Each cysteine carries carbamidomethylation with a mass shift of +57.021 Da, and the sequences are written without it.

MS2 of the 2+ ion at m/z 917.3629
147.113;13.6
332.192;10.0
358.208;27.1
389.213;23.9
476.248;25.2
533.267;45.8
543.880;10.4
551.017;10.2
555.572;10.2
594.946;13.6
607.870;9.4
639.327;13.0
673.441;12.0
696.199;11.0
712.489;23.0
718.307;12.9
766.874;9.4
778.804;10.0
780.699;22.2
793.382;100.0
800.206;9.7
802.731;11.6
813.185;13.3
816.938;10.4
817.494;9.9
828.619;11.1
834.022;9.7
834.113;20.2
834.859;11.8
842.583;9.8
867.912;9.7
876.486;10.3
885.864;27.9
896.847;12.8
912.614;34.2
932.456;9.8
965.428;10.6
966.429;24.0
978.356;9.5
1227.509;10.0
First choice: MGGGGTM[+15.9949]NM[+15.9949]GDPYGSGGQK - uncertain, 60%; else M[+15.9949]GGGGTM[+15.9949]NMGDPYGSGGQK - outside chance, 15%; else M[+15.9949]GGGGTMNM[+15.9949]GDPYGSGGQK - outside chance, 15%
The doubt is over which residue is modified.
Protein: Splicing factor, proline- and glutamine-rich (Sfpq, Q8VIJ6)
Observed mass: 1832.711 Da
Ions assigned under the best match:
- 147.113: y1
- 332.192: y3
- 389.213: y4
- 476.248: y5
- 533.267: y6
- 793.382: y8
- 965.428: y10

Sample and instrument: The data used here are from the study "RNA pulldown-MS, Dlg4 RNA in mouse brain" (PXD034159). Material from Mus musculus was analysed. Sample conditions: material: brain lysate; extract: RNA pulldown eluate (biotin elution). Proteins were subjected to digestion with trypsin. Tandem mass spectra were obtained on Q Exactive HF.